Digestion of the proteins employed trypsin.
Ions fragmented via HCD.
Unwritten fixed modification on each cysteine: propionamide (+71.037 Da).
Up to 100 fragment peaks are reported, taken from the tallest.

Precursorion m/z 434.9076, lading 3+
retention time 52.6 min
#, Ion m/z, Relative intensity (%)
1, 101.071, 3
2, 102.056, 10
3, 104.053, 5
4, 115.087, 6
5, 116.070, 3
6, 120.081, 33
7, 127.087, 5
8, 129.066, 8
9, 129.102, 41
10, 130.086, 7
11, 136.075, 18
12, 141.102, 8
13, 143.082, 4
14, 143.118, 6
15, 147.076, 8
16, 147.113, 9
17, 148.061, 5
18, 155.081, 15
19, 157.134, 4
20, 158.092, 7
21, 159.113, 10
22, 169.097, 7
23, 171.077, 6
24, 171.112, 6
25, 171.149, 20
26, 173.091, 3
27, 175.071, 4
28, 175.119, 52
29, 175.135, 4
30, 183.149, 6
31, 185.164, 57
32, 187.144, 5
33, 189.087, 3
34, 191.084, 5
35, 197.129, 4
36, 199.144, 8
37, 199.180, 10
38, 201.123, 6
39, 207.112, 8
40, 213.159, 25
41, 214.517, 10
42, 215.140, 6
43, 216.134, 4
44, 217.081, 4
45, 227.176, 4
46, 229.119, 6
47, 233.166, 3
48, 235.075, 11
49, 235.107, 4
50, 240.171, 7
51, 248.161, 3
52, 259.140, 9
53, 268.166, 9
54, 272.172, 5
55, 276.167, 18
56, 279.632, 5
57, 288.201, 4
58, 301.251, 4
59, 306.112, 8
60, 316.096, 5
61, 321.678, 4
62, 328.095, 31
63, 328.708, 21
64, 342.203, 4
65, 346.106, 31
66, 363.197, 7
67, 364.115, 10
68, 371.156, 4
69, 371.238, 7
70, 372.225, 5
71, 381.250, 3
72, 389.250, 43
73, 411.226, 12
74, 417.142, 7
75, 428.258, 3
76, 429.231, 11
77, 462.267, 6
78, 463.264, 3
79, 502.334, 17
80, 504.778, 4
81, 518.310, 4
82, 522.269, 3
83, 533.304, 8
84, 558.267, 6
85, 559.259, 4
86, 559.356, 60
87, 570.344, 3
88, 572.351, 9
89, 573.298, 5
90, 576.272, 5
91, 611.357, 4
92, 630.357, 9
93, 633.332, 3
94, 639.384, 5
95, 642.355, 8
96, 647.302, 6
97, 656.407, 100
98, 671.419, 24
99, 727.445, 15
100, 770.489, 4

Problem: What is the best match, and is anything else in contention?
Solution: LVESM[+15.9949]APGIITR
Match confidence: 0.99
Next best: none

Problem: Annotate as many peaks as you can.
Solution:
- 102.056: Imm-E
- 104.053: Imm-M
- 127.087: int(PG-CO)
- 141.102: int(AP-CO)
- 143.118: int(GI-CO)
- 155.081: int(PG)
- 158.092: y1-NH3
- 169.097: int(AP)
- 171.112: int(GI)
- 175.119: y1
- 185.164: a2
- 187.144: int(IT-CO)
- 189.087: int(ES-CO)
- 197.129: int(IT-H2O)
- 199.180: int(II-CO)
- 201.123: int(VE-CO)
- 213.159: b2
- 215.140: int(IT)
- 217.081: int(ES)
- 227.176: int(II)
- 229.119: int(VE)
- 235.075: int(SM[+15.9949])
- 259.140: y2-NH3
- 268.166: int(PGI)
- 276.167: y2
- 306.112: int(SM[+15.9949]A)
- 328.708: y6 2+
- 342.203: b3
- 346.106: int(ESM[+15.9949]-H2O)
- 364.115: int(ESM[+15.9949])
- 371.238: y3-H2O
- 372.225: y3-NH3
- 381.250: int(PGII)
- 389.250: y3
- 411.226: b4-H2O
- 429.231: b4
- 502.334: y4
- 559.356: y5
- 576.272: b5
- 639.384: y6-NH3
- 647.302: b6
- 656.407: y6
- 727.445: y7

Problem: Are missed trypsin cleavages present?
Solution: None present.